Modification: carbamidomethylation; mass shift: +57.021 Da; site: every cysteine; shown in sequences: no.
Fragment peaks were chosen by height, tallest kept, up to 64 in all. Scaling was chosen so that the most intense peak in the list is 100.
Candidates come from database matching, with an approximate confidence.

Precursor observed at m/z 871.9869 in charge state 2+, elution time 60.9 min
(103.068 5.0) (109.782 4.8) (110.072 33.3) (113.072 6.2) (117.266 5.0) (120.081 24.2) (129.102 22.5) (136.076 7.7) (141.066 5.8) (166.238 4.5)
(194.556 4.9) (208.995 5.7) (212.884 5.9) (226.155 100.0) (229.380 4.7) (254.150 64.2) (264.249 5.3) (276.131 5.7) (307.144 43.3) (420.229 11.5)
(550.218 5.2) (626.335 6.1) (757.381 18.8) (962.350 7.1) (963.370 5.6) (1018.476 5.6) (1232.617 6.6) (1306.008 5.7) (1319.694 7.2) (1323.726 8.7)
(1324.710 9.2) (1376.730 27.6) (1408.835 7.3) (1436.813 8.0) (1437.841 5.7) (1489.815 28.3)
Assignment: (+26)-NILGGTVFREPIICK (confidence 35%)
Observed mass: 1741.959 Da
Labelled peaks:
mz,ion
307.14,y2
420.23,y3
1319.69,y11
1376.73,y12
1489.82,y13
141.07,b1
254.15,b2
1323.73,b12
1436.81,b13
129.10,y1-H2O
113.07,a1
226.16,a2
1408.84,a13
120.08,imm(F)

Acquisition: Sample species: Homo sapiens. Conditions of this sample: run type: fraction series; material: kidney cortex biopsy, pooled; fraction: gel slice 15. Digest: trypsin. Tandem mass spectra were obtained on Q Exactive HF.